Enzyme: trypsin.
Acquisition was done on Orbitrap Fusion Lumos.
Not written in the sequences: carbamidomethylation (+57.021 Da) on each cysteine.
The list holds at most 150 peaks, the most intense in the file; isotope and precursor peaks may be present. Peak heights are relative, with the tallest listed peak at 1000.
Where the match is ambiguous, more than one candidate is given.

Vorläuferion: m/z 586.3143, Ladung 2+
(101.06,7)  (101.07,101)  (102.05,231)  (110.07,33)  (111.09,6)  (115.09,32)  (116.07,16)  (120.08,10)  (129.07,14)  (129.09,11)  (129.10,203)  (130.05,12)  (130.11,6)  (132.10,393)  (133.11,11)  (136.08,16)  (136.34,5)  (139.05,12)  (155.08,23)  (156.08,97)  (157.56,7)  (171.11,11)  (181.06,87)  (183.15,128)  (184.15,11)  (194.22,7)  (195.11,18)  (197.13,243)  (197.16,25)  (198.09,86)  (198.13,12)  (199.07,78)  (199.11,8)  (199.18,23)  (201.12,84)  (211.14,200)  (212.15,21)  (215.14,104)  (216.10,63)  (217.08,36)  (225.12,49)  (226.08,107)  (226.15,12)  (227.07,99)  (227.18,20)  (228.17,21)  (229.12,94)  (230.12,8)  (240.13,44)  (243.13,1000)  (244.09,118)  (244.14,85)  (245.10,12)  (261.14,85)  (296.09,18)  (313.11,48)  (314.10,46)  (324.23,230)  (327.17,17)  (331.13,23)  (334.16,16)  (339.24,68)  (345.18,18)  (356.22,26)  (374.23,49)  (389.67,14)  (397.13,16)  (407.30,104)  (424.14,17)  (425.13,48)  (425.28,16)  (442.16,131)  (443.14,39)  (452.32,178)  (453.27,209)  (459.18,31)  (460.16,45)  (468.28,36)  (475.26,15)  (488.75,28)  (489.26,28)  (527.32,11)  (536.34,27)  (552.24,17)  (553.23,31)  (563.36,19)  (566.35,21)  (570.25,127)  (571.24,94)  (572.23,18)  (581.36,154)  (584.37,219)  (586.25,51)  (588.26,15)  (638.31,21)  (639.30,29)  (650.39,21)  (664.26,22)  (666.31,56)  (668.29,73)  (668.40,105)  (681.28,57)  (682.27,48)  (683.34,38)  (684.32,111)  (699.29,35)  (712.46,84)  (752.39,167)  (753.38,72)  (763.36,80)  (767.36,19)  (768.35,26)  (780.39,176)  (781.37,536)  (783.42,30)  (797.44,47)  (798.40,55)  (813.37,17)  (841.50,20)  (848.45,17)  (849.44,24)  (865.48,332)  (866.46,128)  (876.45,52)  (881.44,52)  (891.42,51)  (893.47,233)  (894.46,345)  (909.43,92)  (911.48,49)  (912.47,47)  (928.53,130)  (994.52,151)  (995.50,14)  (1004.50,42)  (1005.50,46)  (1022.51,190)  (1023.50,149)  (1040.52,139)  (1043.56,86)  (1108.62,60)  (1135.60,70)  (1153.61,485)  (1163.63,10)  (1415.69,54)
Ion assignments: 132.10: y1, 261.14: y2, 374.23: y3, 584.37: y5, 712.46: y6, 841.50: y7, 928.53: y8, 1043.56: y9, 244.09: b2, 331.13: b3, 460.16: b4, 588.26: b5, 798.40: b7, 911.48: b8, 1040.52: b9, 243.13: y2-H2O, 356.22: y3-H2O, 566.35: y5-H2O, 226.08: b2-H2O, 227.07: b2-NH3, 313.11: b3-H2O, 314.10: b3-NH3, 442.16: b4-H2O, 443.14: b4-NH3, 570.25: b5-H2O, 571.24: b5-NH3, 668.29: b6-NH3, 334.16: b6-H2O++, 780.39: b7-H2O, 781.37: b7-NH3, 893.47: b8-H2O, 894.46: b8-NH3, 1022.51: b9-H2O, 1023.50: b9-NH3, 101.07: a1, 216.10: a2, 183.15: int(PL-CO), 199.07: int(SE-H2O), 199.18: int(LL-CO), 211.14: int(PL), 217.08: int(SE), 226.15: int(KP), 227.18: int(LL), 324.23: int(PLL), 327.17: int(SEK-H2O), 339.24: int(KPL), 345.18: int(SEK), 452.32: int(KPLL), 453.27: int(PLLE), 468.28: int(EKPL), 102.05: imm(E), 133.11: y1 M+1, 184.15: int(PL-CO) M+1, 212.15: int(PL) M+1, 244.14: y2-H2O M+1, 245.10: b2 M+1
Potential peptides:
* QDSEKPLLEL (confident)
PTMs: none | Chemical formula: C51H86N12O19 | Mass error: +0.7 ppm | Intensity explained: 58% | Neutral mass: 1170.614 Da | Order not shown by the fragments: P6-L7